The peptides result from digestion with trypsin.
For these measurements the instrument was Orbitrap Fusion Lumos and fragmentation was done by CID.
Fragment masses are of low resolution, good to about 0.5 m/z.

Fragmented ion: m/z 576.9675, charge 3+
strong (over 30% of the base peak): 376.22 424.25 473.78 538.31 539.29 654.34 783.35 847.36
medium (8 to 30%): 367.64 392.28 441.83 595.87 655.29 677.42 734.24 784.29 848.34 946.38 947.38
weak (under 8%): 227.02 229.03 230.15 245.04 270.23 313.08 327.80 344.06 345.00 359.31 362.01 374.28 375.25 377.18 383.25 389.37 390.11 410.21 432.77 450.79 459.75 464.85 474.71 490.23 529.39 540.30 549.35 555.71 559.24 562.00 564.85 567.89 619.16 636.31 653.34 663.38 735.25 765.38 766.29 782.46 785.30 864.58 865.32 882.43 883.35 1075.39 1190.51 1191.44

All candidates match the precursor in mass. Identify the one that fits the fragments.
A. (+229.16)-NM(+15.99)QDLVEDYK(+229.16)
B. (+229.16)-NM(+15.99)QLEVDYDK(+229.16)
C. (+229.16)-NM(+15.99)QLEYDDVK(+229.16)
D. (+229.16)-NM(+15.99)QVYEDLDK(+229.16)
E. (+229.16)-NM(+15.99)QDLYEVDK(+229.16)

A

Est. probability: 99%
Marked peaks: {"376.22": "y1", "539.29": "y2", "270.23": "y2 2+", "654.34": "y3", "327.80": "y3 2+", "783.35": "y4", "392.28": "y4 2+", "882.43": "y5", "441.83": "y5 2+", "344.06": "b1", "734.24": "b4", "367.64": "b4 2+", "847.36": "b5", "424.25": "b5 2+", "946.38": "b6", "473.78": "b6 2+", "538.31": "b7 2+", "1190.51": "b8", "595.87": "b8 2+", "677.42": "b9 2+", "636.31": "y3-H2O", "765.38": "y4-H2O", "464.85": "b6-H2O 2+", "377.18": "y1 13C", "540.30": "y2 13C", "655.29": "y3 13C", "735.25": "b4 13C", "784.29": "y4 13C", "848.34": "b5 13C", "883.35": "y5 13C", "947.38": "b6 13C", "1191.44": "b8 13C"}